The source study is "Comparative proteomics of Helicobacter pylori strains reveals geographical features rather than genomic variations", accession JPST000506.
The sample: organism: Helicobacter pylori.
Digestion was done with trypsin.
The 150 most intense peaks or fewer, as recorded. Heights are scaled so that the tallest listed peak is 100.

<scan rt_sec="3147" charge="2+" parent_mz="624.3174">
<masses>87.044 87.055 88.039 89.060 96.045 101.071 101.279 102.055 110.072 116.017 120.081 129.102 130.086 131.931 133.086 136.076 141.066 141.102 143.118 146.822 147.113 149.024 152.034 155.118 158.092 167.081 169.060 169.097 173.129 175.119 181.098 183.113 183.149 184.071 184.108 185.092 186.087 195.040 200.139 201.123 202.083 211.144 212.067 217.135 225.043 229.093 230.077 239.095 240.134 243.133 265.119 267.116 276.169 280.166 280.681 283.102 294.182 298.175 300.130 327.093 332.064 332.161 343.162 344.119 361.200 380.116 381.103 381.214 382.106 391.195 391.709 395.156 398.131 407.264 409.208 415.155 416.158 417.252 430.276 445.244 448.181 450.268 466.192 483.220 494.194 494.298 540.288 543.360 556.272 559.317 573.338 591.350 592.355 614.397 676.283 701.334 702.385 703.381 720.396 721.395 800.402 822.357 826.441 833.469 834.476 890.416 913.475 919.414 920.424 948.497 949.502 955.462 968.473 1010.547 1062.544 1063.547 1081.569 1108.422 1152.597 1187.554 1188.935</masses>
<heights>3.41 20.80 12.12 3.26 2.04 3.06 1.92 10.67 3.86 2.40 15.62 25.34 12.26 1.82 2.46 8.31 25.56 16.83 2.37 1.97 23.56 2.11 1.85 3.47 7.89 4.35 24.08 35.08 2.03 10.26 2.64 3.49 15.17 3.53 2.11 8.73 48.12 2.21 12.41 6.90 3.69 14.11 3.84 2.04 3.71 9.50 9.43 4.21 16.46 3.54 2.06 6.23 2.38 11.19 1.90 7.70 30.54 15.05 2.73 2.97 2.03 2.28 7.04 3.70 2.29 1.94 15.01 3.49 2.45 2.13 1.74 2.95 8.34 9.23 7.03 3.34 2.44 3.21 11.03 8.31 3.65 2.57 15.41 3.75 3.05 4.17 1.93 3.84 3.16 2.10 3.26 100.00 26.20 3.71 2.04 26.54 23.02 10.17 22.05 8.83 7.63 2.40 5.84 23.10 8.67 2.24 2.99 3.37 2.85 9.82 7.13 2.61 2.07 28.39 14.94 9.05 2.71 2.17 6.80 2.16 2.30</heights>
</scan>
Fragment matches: [(147.113, "y1+"), (294.182, "y2+"), (407.264, "y3+"), (494.298, "y4+"), (591.350, "y5+"), (720.396, "y6+"), (833.469, "y7+"), (948.497, "y8+"), (1062.544, "y9+"), (186.087, "b2+"), (300.130, "b3+"), (415.155, "b4+"), (129.102, "y1-H2O+"), (130.086, "y1-NH3+"), (276.169, "y2-H2O+"), (573.338, "y5-H2O+"), (702.385, "y6-H2O+"), (169.060, "b2-NH3+"), (283.102, "b3-NH3+"), (398.131, "b4-NH3+"), (158.092, "a2+"), (167.081, "PS-H2O internal"), (173.129, "SL-CO internal"), (183.113, "SL-H2O internal"), (185.092, "PS internal"), (201.123, "SL internal"), (202.083, "ND-CO internal"), (229.093, "NN internal"), (230.077, "ND internal"), (243.133, "LE internal"), (280.166, "PSL-H2O internal"), (298.175, "PSL internal"), (343.162, "NDL internal"), (344.119, "NND internal"), (445.244, "PSLF internal"), (87.055, "imm(N)"), (88.039, "imm(D)"), (102.055, "imm(E)"), (120.081, "imm(F)"), (592.355, "y5+ 13C"), (721.395, "y6+ 13C"), (834.476, "y7+ 13C"), (949.502, "y8+ 13C"), (1063.547, "y9+ 13C")]
Interpretation: ANNDLEPSLFK (firm, 99%)
Calculated mass: 1246.6194 Da
Error: +0.7 ppm
Share of listed intensity explained: 58%
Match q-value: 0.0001
Protein: Arginine--tRNA ligase (argS, A0AAD1DCS8)
Residues: 202-212
Order taken from the database: A1-N2